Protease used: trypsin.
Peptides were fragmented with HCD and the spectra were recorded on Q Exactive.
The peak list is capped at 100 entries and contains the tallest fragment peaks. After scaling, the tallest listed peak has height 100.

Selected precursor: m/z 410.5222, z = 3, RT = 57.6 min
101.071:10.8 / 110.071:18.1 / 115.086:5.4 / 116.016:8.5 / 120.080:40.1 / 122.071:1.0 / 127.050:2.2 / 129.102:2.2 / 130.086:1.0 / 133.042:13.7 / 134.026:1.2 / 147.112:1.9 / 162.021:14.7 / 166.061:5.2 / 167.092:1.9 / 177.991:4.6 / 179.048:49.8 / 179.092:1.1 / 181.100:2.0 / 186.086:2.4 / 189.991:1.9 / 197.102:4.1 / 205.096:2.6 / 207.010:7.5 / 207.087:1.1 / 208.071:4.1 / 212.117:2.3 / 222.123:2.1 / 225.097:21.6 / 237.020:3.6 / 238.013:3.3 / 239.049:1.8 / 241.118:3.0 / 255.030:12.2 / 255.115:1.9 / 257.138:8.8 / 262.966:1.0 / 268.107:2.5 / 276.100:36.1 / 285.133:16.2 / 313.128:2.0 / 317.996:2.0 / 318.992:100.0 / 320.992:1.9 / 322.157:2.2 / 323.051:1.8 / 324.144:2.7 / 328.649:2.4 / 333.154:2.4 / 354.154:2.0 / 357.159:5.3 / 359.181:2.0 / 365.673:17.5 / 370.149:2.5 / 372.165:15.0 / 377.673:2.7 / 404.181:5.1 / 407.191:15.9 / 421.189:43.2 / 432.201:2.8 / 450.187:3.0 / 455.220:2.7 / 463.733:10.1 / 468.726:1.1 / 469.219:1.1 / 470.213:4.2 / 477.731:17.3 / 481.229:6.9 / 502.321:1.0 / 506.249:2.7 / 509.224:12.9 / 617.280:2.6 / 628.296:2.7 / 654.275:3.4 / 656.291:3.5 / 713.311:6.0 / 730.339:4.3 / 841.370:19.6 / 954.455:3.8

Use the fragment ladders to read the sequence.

The neutral mass of the precursor (m/z 410.5222, 3+) is 1228.545 Da.

In the b series, reading runs from the N-terminus and begins at a proton (1.007):
b2 225.097: +224.090 = maybe H + S; order not shown
b3 372.165: +147.068 = F
b4 509.224: +137.059 = H
b5 656.291: +147.067 = F
b6 713.311: +57.020 = G
b7 841.370: +128.059 = Q
b8 954.455: +113.085 = L/I
Last b ion to whole peptide (MH+, less water): 257.09 = maybe C(+57.02) + P, or E + Q; order not shown

These steps get as far as <gap 224.090>FHFGQL<gap 257.09>, leaving the gaps open. Any L could be I.

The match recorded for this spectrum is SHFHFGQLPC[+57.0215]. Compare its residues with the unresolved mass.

Gap 224.090 -> SH (224.091)
Gap 257.09 -> PC[+57.0215] (257.083)
The whole peptide comes to 1228.545 Da, against 1228.545 measured.

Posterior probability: 99%
Peak identities: y1 +C[+57.0215] at 179.048; y2 +P at 276.100; b2 +SH at 225.097; b3 +F at 372.165; b4 +H at 509.224; b4 2+ at 255.115; b5 +F at 656.291; b5 2+ at 328.649; b6 +G at 713.311; b6 2+ at 357.159; b7 +Q at 841.370; b7 2+ at 421.189; b8 +L at 954.455; b8 2+ at 477.731; b2-H2O at 207.087; b3-H2O at 354.154; b8-H2O 2+ at 468.726; b8-NH3 2+ at 469.219; a2 at 197.102; a4 at 481.229; a5 at 628.296; GQ internal at 186.086; FG internal at 205.096; HF-CO internal at 257.138; HF internal at 285.133; FGQ internal at 333.154; FHF internal at 432.201; HFGQ internal at 470.213; Imm-Q at 101.071; Imm-H at 110.071; Imm-F at 120.080; Imm-C(cam) at 133.042